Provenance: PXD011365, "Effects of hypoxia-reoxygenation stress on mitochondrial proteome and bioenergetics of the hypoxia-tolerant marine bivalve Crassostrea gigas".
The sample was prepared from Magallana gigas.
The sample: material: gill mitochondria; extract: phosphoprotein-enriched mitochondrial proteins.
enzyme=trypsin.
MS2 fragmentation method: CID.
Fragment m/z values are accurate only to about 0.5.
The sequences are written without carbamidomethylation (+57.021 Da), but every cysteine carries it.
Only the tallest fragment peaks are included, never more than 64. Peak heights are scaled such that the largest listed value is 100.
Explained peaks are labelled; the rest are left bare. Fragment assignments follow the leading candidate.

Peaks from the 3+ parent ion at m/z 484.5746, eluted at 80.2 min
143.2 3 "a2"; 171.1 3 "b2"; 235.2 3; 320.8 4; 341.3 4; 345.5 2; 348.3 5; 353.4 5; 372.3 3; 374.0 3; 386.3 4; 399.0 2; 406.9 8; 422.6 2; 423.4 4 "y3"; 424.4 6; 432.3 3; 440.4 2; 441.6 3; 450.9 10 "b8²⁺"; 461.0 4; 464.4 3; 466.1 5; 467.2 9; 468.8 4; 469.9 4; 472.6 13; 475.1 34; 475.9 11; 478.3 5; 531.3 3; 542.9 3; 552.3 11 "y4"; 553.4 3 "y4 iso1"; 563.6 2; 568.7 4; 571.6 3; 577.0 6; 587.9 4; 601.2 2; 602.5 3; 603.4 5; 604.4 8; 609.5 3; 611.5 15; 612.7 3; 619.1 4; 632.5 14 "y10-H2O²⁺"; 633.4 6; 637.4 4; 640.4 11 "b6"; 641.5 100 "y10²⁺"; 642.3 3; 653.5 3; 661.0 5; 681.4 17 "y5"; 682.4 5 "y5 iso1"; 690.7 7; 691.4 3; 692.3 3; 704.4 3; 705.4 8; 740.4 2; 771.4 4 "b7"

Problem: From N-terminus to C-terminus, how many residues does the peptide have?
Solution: 12 residues long.

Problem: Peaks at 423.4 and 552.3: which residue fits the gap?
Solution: The gap equals 128.9 and corresponds to glutamate (E), which has a residue mass of 129.0.

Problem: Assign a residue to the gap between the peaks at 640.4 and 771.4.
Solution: Between the peaks lies a gap of 131.0, matching methionine (M), for which the residue mass is 131.0.

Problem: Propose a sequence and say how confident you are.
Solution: AVKPEDMEEYLK (0.99)

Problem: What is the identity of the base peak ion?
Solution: m/z 641.5 is due to y10²⁺, that is, the last 10 residues (KPEDMEEYLK), charge 2+.